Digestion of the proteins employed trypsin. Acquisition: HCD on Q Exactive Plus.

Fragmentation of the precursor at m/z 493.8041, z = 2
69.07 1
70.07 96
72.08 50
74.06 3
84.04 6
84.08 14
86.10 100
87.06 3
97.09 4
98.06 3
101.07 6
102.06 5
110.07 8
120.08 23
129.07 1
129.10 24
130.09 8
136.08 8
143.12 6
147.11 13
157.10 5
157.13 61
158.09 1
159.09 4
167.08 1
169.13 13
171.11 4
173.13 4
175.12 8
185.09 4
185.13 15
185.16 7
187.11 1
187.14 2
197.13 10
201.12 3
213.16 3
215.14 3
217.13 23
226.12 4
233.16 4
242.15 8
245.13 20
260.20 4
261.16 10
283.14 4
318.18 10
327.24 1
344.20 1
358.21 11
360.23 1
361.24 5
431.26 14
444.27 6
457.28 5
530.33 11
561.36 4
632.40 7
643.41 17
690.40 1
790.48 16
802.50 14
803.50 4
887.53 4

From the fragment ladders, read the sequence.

The 2+ precursor ion, m/z 493.8041, has neutral mass 985.594 Da.

y-ion series, C-terminus onward, starting at 19.018 (water plus a proton):
y1 147.11: +128.09 = K
y2 261.16: +114.05 = N
y3 318.18: +57.02 = G
y4 431.26: +113.08 = L/I
y5 530.33: +99.07 = V
y6 643.41: +113.08 = L/I
y7 790.48: +147.07 = F
y8 887.53: +97.05 = P
From the end of the y ladder to the whole peptide (MH+): 99.07 = V

b series from the N-terminal end, starting value H+ (1.007):
b2 197.13: +196.12 = possibly P + V
b3 344.20: +147.07 = F
b4 457.28: +113.08 = L/I

VPFLVLGNK is the matched peptide, and its calculated mass is 985.596 Da. The ladders do not distinguish L from I.

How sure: 99%
Peaks accounted for:
- imm P, 70.07
- imm V, 72.08
- imm K-17, 84.08
- imm L/I, 86.10
- imm N, 87.06
- imm F, 120.08
- y1-18, 129.10
- y1-17, 130.09
- LG-28 internal, 143.12
- y1, 147.11
- a2, 169.13
- LG internal, 171.11
- LV-28 internal, 185.16
- b2, 197.13
- LV internal, 213.16
- PF-28 internal, 217.13
- PF internal, 245.13
- y2, 261.16
- y3, 318.18
- b3, 344.20
- PFL internal, 358.21
- FLV internal, 360.23
- y4, 431.26
- y8^2, 444.27
- b4, 457.28
- y5, 530.33
- y6, 643.41
- y7, 790.48
- y8, 887.53